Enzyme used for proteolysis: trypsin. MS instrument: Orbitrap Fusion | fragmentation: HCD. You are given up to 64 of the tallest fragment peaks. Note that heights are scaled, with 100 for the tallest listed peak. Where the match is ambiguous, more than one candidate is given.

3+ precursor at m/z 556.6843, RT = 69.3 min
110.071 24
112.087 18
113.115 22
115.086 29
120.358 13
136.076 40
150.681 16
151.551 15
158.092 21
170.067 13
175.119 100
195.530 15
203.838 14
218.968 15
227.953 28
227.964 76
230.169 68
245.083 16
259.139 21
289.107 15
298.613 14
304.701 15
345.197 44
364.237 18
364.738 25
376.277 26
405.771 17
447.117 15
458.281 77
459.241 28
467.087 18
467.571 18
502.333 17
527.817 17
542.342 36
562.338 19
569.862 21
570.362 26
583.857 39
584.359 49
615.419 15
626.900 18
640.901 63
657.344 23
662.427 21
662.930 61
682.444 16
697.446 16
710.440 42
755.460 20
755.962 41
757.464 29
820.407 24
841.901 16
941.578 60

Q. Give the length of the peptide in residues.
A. Residues: 12.

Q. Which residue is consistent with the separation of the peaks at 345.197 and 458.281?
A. Subtraction gives 113.084, which matches the residue mass of leucine or isoleucine (L/I) (113.084).

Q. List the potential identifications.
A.
* (tmt)-DLLRPTQLIITR [firm]

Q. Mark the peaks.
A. imm. R-NH3 at 112.09; y1-NH3 at 158.09; y1 at 175.12; cleaved tag at 230.17; y2-NH3 at 259.14; b1 at 345.20; b4^2 at 364.24; b2 at 458.28; y4 at 502.33; b8^2 at 583.86; b8^2 isotope at 584.36; y5 at 615.42; y11^2 at 662.43; b4-NH3 at 710.44; y8 at 941.58

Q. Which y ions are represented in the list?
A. y1, y4, y5, y8 and y11.

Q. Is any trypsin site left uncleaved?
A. None.

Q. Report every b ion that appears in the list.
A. b1, b2, b4 and b8.

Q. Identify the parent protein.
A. Regulator of chromosome condensation (Rcc1, P25171), residues 228 to 239.